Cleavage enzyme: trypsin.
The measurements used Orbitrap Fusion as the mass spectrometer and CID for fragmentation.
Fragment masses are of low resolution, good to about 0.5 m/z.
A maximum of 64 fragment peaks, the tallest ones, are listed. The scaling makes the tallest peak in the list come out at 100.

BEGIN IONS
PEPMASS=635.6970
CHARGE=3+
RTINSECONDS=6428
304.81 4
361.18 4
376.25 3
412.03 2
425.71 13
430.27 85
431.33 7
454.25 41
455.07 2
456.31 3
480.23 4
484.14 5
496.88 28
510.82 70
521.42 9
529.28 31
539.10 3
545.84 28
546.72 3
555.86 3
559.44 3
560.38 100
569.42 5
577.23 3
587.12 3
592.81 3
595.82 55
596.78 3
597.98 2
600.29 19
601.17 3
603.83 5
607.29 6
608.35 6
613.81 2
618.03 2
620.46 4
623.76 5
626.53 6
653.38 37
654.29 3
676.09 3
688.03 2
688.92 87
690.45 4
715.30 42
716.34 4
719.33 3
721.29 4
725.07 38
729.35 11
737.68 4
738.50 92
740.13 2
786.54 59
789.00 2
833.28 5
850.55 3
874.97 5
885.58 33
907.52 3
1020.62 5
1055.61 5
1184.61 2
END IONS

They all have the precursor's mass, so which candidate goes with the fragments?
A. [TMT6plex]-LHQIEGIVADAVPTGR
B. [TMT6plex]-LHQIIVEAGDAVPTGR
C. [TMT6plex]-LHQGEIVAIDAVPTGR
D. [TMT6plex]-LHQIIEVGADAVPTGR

The answer is A.

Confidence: almost certain
What each peak is: b4 2+ at 361.18, b5 2+ at 425.71, y4 at 430.27, y4 isotope at 431.33, b6 2+ at 454.25, b2 at 480.23, b7 2+ at 510.82, y5 at 529.28, b8 2+ at 560.38, y12 2+ at 592.81, b9 2+ at 595.82, y6 at 600.29, y6 isotope at 601.17, b3 at 608.35, b10 2+ at 653.38, b11 2+ at 688.92, y7 at 715.30, y7 isotope at 716.34, b12-H2O 2+ at 729.35, b12 2+ at 738.50, y8 at 786.54, b5 at 850.55, y9 at 885.58, b6 at 907.52, b7 at 1020.62, y11 at 1055.61, y12 at 1184.61